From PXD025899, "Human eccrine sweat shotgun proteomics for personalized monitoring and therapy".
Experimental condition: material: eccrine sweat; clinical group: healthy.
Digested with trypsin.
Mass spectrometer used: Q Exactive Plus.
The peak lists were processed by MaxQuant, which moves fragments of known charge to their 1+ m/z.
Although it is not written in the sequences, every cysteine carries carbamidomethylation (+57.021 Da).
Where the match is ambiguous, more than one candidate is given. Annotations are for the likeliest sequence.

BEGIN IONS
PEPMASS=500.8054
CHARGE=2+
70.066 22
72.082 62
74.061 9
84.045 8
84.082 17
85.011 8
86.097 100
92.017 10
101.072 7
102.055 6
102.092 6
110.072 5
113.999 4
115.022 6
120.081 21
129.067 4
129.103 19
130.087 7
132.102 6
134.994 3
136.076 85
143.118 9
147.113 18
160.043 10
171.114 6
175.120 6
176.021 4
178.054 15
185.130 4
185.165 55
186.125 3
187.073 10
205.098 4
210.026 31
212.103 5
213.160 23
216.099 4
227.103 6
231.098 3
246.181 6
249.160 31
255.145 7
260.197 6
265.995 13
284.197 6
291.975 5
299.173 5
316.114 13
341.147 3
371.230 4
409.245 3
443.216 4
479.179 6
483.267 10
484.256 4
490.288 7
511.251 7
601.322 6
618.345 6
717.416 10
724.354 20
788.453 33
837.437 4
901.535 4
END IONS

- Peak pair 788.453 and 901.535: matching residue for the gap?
  Measured gap 113.082 versus residue mass 113.084: a match to leucine or isoleucine (L/I).

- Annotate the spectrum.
  147.113 -> y1 +K | 260.197 -> y2 +L | 490.288 -> y4 +TE | 618.345 -> y5 +Q | 717.416 -> y6 +V | 788.453 -> y7 +A | 901.535 -> y8 +L | 213.160 -> b2 +VL | 284.197 -> b3 +A | 129.103 -> y1-H2O | 130.087 -> y1-NH3 | 371.230 -> y3-H2O | 601.322 -> y5-NH3 | 185.165 -> a2 | 143.118 -> AV-CO internal | 171.114 -> AV internal | 185.130 -> LA internal | 231.098 -> TE internal | 299.173 -> AVQ internal | 72.082 -> imm V | 74.061 -> imm T | 84.045 -> imm E-H2O | 84.082 -> imm K-NH3 | 86.097 -> imm L/I | 101.072 -> imm Q | 102.055 -> imm E

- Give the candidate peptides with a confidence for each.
  VLAVQTELK (prob. 99%)

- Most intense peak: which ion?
  The signal at m/z 86.097 is annotated imm L/I: the immonium ion of leucine or isoleucine.